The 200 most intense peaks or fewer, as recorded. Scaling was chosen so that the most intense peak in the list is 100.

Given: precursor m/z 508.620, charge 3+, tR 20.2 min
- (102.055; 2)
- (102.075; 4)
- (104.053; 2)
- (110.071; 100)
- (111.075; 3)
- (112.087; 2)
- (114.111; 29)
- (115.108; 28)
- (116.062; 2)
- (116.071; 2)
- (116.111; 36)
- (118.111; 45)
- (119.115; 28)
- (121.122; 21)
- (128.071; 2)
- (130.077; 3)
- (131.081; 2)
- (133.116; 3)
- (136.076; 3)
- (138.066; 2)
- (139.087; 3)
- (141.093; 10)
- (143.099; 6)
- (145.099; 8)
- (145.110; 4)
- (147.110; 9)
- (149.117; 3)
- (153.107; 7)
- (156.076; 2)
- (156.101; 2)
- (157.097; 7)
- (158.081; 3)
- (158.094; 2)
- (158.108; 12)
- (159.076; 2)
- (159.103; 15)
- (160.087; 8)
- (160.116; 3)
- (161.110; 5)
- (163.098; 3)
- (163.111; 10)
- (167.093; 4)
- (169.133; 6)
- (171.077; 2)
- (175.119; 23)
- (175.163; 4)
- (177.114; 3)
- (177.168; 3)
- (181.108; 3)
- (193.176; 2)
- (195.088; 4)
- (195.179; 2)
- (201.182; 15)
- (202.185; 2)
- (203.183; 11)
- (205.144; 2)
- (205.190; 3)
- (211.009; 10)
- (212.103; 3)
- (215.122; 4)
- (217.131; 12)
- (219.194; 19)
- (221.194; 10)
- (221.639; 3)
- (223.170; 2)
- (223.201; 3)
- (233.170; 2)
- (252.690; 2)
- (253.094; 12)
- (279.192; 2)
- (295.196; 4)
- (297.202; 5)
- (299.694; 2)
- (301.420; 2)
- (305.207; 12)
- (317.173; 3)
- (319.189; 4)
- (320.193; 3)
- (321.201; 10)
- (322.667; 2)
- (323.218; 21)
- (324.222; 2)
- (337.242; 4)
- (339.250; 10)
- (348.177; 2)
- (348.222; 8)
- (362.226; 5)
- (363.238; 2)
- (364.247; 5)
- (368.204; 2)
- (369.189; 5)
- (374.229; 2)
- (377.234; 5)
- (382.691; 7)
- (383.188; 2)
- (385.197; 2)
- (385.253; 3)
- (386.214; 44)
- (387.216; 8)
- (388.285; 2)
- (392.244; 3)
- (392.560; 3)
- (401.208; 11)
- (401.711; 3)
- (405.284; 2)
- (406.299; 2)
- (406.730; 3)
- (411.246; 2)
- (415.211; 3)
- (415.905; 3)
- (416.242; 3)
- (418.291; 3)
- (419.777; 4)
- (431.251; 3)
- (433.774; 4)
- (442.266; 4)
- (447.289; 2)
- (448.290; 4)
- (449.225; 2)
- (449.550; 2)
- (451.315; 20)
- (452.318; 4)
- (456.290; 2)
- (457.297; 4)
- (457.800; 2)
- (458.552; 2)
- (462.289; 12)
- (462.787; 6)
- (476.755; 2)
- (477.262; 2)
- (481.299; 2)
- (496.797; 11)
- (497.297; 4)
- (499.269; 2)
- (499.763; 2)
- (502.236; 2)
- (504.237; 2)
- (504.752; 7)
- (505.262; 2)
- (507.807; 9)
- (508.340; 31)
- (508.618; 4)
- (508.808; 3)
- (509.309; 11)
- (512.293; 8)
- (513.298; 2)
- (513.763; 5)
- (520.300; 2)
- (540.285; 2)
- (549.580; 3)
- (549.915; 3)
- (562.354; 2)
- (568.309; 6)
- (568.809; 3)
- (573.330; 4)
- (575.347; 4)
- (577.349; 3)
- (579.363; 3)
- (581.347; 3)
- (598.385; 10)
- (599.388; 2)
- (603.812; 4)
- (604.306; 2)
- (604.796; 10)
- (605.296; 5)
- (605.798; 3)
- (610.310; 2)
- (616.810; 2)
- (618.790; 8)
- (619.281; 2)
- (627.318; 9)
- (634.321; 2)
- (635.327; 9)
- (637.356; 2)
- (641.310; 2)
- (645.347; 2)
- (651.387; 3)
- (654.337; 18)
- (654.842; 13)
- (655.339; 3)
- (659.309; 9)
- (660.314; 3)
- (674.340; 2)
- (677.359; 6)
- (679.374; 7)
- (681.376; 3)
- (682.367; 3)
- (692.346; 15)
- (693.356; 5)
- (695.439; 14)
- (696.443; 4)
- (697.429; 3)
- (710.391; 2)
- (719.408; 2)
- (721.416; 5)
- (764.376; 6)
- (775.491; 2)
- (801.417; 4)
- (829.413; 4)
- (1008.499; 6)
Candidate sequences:
  [iTRAQ8plex]-SQDGHPFK[iTRAQ8plex] | 95%
Mods: an iTRAQ 8-plex tag on the N-terminus and an iTRAQ 8-plex tag on K8 | Molecular formula: C54[13C]14H106N18[15N]2O19 | Monoisotopic mass: 1522.8353 Da | Cleavages seen: 7 of 7 | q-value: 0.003
Explained peaks: 110.071 H immonium | 111.075 H immonium 13C | 114.111 reporter ion | 115.108 reporter ion | 116.111 reporter ion | 118.111 reporter ion | 119.115 reporter ion | 121.122 reporter ion | 299.694 y2(2+) | 348.222 y3(2+) | 364.247 a1 | 392.244 b1 | 415.211 b5(2+) | 451.315 y1 | 452.318 y1 13C | 508.618 p(3+) | 520.300 b2 | 598.385 y2 | 599.388 y2 13C | 635.327 b3 | 674.340 b4-18 | 692.346 b4 | 693.356 b4 13C | 695.439 y3 | 696.443 y3 13C | 801.417 a5 | 829.413 b5

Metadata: The sample was taken from Penaeus vannamei. Shrimp (Penaeus vannamei) were injected with dsRNA against interferon regulatory factor (PvIRF) or control EGFP dsRNA, then infected with white spot syndrome virus 12 h later. Hepatopancreas was collected 12 h after infection, pooled into three subgroups per group, and profiled by iTRAQ quantitative proteomics. Recorded for this sample: material: hepatopancreas; treatment: white spot syndrome virus infection; time: 12 h post infection. The proteins underwent trypsin digestion. The instrument in this experiment was Q Exactive HF.